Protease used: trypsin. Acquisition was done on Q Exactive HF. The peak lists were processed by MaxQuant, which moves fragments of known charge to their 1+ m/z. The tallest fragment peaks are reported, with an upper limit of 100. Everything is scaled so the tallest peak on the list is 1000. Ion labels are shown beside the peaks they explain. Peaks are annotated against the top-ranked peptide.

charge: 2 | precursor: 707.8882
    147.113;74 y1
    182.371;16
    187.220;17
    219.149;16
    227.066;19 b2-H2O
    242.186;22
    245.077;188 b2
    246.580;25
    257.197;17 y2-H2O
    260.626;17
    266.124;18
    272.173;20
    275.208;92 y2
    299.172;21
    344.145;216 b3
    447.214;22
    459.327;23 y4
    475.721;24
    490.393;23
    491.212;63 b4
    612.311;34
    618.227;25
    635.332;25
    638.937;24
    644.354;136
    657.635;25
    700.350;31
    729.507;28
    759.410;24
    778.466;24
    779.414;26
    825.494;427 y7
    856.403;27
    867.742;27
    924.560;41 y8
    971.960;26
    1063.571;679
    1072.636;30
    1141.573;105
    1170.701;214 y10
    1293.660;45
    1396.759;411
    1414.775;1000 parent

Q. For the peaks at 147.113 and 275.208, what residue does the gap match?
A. The residue matching the gap of 128.095 is lysine (K), residue mass 128.095.

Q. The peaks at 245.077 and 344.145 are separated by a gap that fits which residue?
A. The gap amounts to 99.068; the matching residue is valine (V) at residue mass 99.068.

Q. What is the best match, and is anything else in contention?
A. EDVFVHQTAIKK - 0.99

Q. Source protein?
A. Y-box-binding protein 1 (Ybx1, P62960), residues 80 to 91; it is shared, with other genes numbering 2.

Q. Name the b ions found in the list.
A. b2, b3 and b4.